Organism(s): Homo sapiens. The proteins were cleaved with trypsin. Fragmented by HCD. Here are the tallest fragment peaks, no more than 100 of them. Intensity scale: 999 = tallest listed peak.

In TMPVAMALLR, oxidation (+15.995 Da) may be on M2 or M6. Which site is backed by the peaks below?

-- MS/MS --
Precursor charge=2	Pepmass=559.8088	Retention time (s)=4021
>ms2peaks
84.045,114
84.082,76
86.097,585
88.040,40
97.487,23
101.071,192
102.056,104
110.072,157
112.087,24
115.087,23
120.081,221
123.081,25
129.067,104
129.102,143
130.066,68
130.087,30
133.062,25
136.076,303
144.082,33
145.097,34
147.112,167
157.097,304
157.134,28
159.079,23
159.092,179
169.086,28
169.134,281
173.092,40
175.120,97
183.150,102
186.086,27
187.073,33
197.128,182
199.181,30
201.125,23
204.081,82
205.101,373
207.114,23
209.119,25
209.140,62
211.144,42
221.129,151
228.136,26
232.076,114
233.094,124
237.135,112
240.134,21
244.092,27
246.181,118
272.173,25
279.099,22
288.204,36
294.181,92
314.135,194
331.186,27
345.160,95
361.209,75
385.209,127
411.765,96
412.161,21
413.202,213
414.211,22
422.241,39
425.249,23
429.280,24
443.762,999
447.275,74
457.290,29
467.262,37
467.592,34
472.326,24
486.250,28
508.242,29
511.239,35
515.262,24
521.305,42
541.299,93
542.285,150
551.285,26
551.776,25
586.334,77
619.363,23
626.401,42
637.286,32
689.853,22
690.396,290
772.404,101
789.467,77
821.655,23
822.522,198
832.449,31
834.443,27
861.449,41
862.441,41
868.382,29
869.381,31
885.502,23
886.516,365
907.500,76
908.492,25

On the basis of y8++ at 443.762, y6 at 690.396 and y8 at 886.516, the site that fits is M6, not M2. Site: M6. Peptide: TMPVAM[Oxidation]ALLR.

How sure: very strong, 99%
Peak annotations: y1 = 175.120 | y2 = 288.204 | y4 = 472.326 | y5 = 619.363 | y6 = 690.396 | y7 = 789.467 | y8 = 886.516 | y8++ = 443.762 | b2 = 233.094 | y6-CH4SO = 626.401 | y8-CH4SO = 822.522 | y8-CH4SO++ = 411.765 | a2 = 205.101 | parent-NH3++ = 551.285 | imm. L/I = 86.097 | imm. R-NH3 = 112.087